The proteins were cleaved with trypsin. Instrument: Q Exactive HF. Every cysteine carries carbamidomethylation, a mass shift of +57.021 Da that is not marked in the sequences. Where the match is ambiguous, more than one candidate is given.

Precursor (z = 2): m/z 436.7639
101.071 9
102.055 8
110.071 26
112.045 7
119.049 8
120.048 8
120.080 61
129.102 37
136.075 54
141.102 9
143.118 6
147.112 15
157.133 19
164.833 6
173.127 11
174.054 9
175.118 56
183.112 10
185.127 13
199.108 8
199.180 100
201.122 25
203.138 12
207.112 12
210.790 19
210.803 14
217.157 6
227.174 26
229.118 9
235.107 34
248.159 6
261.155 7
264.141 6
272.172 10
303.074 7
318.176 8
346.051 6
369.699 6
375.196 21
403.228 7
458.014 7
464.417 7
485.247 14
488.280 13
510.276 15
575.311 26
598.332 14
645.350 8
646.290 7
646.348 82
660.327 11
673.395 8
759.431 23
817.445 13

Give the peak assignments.
y1 +K 147.11, y2 +N 261.16, y3 +G 318.18, y4 +G 375.20, y5 +L 488.28, y6 +S 575.31, y7 +A 646.35, y8 +L 759.43, b2 +LL 227.17, y1-18 129.10, a2 199.18

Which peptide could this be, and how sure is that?
LLASLGGNK
Match confidence: almost certain

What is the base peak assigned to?
Peak m/z 199.180 -> a2: the first 2 residues (LL), charge 1+, minus CO.